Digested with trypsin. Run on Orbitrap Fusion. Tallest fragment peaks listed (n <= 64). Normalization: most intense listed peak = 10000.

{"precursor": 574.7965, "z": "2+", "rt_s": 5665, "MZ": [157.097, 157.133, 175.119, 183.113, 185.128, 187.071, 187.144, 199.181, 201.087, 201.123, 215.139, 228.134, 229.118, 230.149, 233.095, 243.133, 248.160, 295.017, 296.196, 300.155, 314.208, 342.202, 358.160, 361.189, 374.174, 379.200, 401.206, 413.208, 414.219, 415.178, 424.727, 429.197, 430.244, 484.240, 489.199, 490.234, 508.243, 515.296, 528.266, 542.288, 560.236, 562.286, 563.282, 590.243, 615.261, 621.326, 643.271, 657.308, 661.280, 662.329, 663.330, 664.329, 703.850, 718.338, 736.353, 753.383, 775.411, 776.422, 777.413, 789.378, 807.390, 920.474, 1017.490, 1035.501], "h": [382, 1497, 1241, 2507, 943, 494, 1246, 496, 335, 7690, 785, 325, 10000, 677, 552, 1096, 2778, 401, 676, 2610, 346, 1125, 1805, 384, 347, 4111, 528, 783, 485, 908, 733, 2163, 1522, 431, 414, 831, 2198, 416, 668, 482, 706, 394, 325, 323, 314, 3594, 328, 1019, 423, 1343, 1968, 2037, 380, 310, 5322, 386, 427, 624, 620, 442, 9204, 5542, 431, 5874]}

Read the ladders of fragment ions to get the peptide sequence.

The precursor ion (m/z 574.7965, charge 2+) has a neutral mass of 1147.578 Da.

The y ladder begins at 19.018 (water plus a proton) and is read from the C-terminus:
y2 248.160: +229.142 = a gap that fits K + T (order open)
y3 379.200: +131.040 = M
y4 508.243: +129.043 = E
y5 621.326: +113.083 = L/I
y6 736.353: +115.027 = D
y7 807.390: +71.037 = A
y8 920.474: +113.084 = L/I
y9 1035.501: +115.027 = D
Subtract the last y ion from the whole peptide (MH+): 113.08 = L/I

b-ion ladder, read starting at the N-terminus, from a single proton (1.007):
b2 229.118: +228.111 = a gap that fits D + L/I, or E + V, or M + P (order open)
b3 342.202: +113.084 = L/I
b? 528.266: +186.064 = a gap that fits W, or A + D, or E + G (order open)

The steps fix LDLADLEM[229.142], where a mass stands for residues that they leave open. Leu and Ile weigh the same, so both are written L.

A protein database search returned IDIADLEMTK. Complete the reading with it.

Gap 229.142 -> TK (229.143)
The peptide's calculated mass is 1147.579 Da.

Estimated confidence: firm, 99%
Assigned peaks:
157.133: internal IA-CO
185.128: internal IA
187.071: internal AD
201.123: a(2)+
215.139: internal LE-CO
229.118: b(2)+
230.149: y(2)-H2O+
233.095: internal MT
243.133: internal LE
248.160: y(2)+
300.155: internal DIA
314.208: a(3)+
342.202: b(3)+
358.160: internal DLE
361.189: y(3)-H2O+
374.174: internal LEM
379.200: y(3)+
415.178: internal DIAD
429.197: internal ADLE
489.199: internal DLEM
490.234: y(4)-H2O+
508.243: y(4)+
528.266: b(5)+
621.326: y(5)+
718.338: y(6)-H2O+
736.353: y(6)+
789.378: y(7)-H2O+
807.390: y(7)+
920.474: y(8)+
1017.490: y(9)-H2O+
1035.501: y(9)+